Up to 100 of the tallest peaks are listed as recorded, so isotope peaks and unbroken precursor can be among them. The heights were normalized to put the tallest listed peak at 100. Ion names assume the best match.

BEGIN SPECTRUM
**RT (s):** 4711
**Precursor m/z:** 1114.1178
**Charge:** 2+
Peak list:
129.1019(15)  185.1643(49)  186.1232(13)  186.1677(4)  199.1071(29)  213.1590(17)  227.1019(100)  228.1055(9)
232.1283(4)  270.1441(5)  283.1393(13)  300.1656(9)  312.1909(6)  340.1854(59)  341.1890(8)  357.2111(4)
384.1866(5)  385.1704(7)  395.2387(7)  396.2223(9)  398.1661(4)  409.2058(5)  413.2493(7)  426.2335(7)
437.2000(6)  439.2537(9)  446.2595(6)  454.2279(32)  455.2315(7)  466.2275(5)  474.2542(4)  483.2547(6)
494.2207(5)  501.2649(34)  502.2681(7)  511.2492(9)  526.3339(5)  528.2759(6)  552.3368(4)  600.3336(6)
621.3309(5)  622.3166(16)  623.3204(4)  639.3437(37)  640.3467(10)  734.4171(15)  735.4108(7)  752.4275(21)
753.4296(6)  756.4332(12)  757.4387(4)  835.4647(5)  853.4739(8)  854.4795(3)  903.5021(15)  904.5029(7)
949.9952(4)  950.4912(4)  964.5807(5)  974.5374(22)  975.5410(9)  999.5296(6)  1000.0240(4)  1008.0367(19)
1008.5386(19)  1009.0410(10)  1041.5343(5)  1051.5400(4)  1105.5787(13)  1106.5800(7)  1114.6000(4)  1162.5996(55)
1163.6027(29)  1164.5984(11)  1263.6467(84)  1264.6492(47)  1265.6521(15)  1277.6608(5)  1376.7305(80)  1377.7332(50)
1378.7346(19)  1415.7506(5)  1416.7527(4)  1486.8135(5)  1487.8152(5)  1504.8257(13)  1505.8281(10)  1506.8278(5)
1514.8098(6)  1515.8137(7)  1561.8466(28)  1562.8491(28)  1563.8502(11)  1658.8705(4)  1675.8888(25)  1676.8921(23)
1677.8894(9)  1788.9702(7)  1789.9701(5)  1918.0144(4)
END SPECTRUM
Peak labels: a2 (185.16) | internal-GK (186.12) | a2 13C (186.17) | internal-PT (199.11) | b2 (213.16) | internal-PE (227.10) | internal-PE 13C (228.11) | y2 (232.13) | internal-PTA (270.14) | internal-NGK (300.17) | internal-IPE (340.19) | internal-IPE 13C (341.19) | internal-PTAN (384.19) | internal-LNGK (413.25) | b4 (439.25) | internal-PELN (454.23) | internal-PELN 13C (455.23) | y5-18 (483.25) | y5 (501.26) | y5 13C (502.27) | internal-PELNG (511.25) | b5 (552.34) | y6 (600.33) | internal-PELNGK (639.34) | internal-PELNGK 13C (640.35) | y7 (756.43) | y7 13C (757.44) | y8 (903.50) | y8 13C (904.50) | b9 (964.58) | y9 (974.54) | y9 13C (975.54) | y19-17(2+) (999.53) | y19-17(2+) 13C (1000.02) | y19(2+) (1008.04) | y19(2+) 13C (1008.54) | y19(2+) 13C2 (1009.04) | y10 (1105.58) | y10 13C (1106.58) | y11 (1162.60) | y11 13C (1163.60) | y11 13C2 (1164.60) | y12 (1263.65) | y12 13C (1264.65) | y12 13C2 (1265.65) | y13 (1376.73) | y13 13C (1377.73) | y13 13C2 (1378.73) | y14-18 (1486.81) | y14-18 13C (1487.82) | y14 (1504.83) | y14 13C (1505.83) | y14 13C2 (1506.83) | y15 (1561.85) | y15 13C (1562.85) | y15 13C2 (1563.85) | y16-17 (1658.87) | y16 (1675.89) | y16 13C (1676.89) | y16 13C2 (1677.89) | y17 (1788.97) | y17 13C (1789.97) | y18 (1918.01)
Rank 1: VIPELNGKLTGMAFRVPTANV
Est. probability: 0.99
Modified residues: none | Chemical formula: C100H167N27O28S | Calculated monoisotopic mass: 2226.2195 Da | Intensity explained: 83% | From protein: Glyceraldehyde-3-phosphate dehydrogenase (GAPDH, P04406) | Protein positions: 220-240

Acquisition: In terms of species, the sample is from Homo sapiens. Sample conditions: clinical group: histologically normal; time: adult; material: rectum; extract: basic reversed-phase peptide fractionation; method: basic reversed-phase fractionation, LTQ Orbitrap Elite; fraction: 11. Precursor fragmentation: HCD.